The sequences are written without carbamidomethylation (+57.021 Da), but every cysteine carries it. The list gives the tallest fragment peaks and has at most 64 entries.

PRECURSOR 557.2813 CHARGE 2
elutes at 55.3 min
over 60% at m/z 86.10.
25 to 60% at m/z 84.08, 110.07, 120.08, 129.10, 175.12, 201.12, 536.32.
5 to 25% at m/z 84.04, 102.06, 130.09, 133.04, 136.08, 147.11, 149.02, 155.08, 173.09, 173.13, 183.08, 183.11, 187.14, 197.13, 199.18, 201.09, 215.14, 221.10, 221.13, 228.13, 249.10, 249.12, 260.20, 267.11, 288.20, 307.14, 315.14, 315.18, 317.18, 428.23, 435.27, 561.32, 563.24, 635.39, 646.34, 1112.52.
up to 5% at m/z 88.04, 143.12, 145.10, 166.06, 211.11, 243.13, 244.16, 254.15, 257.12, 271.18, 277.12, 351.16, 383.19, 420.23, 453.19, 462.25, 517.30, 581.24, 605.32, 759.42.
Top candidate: EHWQLLCK, probability 0.99
Modified residues: only the fixed ones; Elemental formula: C50H76N14O13S; Precursor mass error: +3.9 ppm; Bond coverage: 6 of 7; Protein: Glycine amidinotransferase (A0A3Q0KNU0); Taxon: Schistosoma mansoni; Measured neutral mass: 1112.548 Da
Ions assigned: y1+ (147.11), y2+ (307.14), y3+ (420.23), b2+ (267.11), b3+ (453.19), b4+ (581.24), y1-H2O+ (129.10), y1-NH3+ (130.09), b2-H2O+ (249.10), b4-H2O+ (563.24), a1+ (102.06), int(WQL) (428.23), E-H2O immonium (84.04), K-NH3 immonium (84.08), L/I immonium (86.10), H immonium (110.07), C(cam) immonium (133.04)

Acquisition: The sample was obtained from Schistosoma mansoni. Recorded for this sample: material: male head; time: adult, 45 days after mouse infection; sex: male. Proteolysis: trypsin.